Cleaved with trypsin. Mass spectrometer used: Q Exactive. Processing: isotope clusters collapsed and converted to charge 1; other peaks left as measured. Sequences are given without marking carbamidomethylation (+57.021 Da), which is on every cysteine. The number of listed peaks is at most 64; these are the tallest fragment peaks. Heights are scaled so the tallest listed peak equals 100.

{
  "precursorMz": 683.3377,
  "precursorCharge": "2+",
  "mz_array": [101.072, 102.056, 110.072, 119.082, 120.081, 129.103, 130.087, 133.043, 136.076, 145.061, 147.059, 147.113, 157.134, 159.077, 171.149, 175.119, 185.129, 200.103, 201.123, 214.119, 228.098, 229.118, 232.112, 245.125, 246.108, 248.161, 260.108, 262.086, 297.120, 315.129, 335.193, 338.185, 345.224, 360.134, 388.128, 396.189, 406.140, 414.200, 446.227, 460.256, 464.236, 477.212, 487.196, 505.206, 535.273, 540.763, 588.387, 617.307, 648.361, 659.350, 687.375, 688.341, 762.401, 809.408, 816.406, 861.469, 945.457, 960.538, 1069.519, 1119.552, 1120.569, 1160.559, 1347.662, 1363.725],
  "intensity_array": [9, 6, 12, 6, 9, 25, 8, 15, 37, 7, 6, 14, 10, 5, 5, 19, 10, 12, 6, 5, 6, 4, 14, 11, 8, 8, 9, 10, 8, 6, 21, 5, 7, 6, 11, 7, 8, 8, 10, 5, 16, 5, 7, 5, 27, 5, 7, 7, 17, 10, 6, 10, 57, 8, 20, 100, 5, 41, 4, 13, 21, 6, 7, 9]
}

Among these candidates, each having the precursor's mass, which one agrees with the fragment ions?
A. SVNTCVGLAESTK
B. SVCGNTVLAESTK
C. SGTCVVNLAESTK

Answer: C
Count of matched b and y ions: 6 for A, 6 for B and 14 for C.

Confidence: very high, 99%
Fragment assignments:
imm(E): 102.056
y1-H2O: 129.103
y1-NH3: 130.087
imm(C(cam)): 133.043
b2: 145.061
y1: 147.113
int. LA-CO: 157.134
int. GT: 159.077
int. LA: 185.129
int. VN: 214.119
b3-H2O: 228.098
int. CV-CO: 232.112
b3: 246.108
y2: 248.161
int. CV: 260.108
int. TC: 262.086
y3: 335.193
b4-H2O: 388.128
b4: 406.140
y4-H2O: 446.227
y4: 464.236
a5: 477.212
b5-H2O: 487.196
b5: 505.206
y5: 535.273
y6: 648.361
y7: 762.401
y8: 861.469
y9: 960.538
y10: 1120.569